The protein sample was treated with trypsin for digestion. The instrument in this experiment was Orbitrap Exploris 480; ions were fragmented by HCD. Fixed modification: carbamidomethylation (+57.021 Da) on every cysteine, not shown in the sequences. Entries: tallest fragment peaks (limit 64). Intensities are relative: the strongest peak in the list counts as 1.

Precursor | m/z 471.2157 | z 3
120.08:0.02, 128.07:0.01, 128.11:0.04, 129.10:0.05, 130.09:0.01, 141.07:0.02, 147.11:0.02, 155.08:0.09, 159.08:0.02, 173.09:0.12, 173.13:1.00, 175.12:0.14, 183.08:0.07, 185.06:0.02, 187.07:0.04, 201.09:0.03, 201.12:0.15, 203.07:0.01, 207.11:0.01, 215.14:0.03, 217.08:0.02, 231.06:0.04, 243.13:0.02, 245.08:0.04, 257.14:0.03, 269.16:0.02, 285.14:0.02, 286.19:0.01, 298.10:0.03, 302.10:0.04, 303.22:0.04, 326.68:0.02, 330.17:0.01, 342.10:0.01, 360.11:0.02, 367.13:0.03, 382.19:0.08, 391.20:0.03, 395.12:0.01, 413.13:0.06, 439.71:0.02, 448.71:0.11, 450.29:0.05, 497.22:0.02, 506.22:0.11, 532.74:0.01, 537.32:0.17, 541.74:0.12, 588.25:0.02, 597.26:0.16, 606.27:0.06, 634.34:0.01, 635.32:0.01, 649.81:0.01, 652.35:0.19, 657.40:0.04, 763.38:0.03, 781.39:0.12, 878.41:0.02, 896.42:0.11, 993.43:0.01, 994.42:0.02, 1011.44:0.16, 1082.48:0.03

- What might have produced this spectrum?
  SLEADDEDSFKR
Estimated probability: 99%
Alternative assignments: none

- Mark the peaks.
  175.12: y1
303.22: y2
450.29: y3
537.32: y4
269.16: y4 2+
652.35: y5
326.68: y5 2+
781.39: y6
391.20: y6 2+
896.42: y7
448.71: y7 2+
1011.44: y8
506.22: y8 2+
1082.48: y9
541.74: y9 2+
606.27: y10 2+
201.12: b2
330.17: b3
286.19: y2-NH3
634.34: y5-H2O
635.32: y5-NH3
763.38: y6-H2O
382.19: y6-H2O 2+
878.41: y7-H2O
439.71: y7-H2O 2+
993.43: y8-H2O
994.42: y8-NH3
497.22: y8-H2O 2+
532.74: y9-H2O 2+
597.26: y10-H2O 2+
173.13: a2
159.08: int AD-CO
173.09: int EA-CO
183.08: int EA-H2O
185.06: int DS-H2O
187.07: int AD
201.09: int EA
203.07: int DS
215.14: int LE-CO
217.08: int DE-CO
231.06: int DD
243.13: int LE
245.08: int DE
302.10: int ADD
342.10: int DDE-H2O
360.11: int DDE
120.08: immonium F

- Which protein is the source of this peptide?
  Large ribosomal subunit protein uL18 (LOC113492511, A0A7E5VBX4), residues 210 to 221.

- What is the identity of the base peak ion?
  The annotation at m/z 173.13 is a2, which stands for the first 2 residues (SL), charge 1+, minus CO.

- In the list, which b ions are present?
  b2 and b3.

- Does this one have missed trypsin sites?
  The number of missed sites is 1: after K11.